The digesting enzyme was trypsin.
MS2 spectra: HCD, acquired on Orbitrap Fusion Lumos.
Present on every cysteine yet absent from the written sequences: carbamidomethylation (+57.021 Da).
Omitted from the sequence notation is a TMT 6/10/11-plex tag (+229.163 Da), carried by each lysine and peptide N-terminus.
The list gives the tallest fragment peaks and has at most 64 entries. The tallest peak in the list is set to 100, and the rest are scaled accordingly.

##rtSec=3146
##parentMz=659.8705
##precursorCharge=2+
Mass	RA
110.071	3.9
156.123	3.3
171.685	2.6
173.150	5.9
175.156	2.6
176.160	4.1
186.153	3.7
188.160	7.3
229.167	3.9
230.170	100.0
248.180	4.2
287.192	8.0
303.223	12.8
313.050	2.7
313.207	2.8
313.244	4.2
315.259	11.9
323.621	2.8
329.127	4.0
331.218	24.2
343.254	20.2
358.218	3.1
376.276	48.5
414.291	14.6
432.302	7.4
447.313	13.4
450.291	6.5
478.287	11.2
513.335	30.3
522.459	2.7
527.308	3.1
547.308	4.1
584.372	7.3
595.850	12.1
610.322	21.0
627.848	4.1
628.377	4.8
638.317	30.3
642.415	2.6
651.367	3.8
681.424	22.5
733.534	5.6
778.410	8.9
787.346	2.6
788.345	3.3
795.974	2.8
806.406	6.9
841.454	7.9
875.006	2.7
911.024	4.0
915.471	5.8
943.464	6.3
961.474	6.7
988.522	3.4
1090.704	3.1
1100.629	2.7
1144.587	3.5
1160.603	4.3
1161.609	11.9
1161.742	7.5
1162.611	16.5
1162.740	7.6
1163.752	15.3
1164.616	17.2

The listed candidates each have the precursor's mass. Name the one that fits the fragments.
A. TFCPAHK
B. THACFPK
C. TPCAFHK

Best fit: A
The matched b and y ions number 11 for A, 4 for B and 6 for C.

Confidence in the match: 99%
Peaks accounted for: 110.071 H immonium, 230.170 intact tag, 303.223 a(1), 329.127 internal CPA, 331.218 b(1), 376.276 y(1), 450.291 a(2), 478.287 b(2), 513.335 y(2), 584.372 y(3), 610.322 a(3), 638.317 b(3), 681.424 y(4), 778.410 a(5), 806.406 b(5), 841.454 y(5), 915.471 a(6), 943.464 b(6), 988.522 y(6)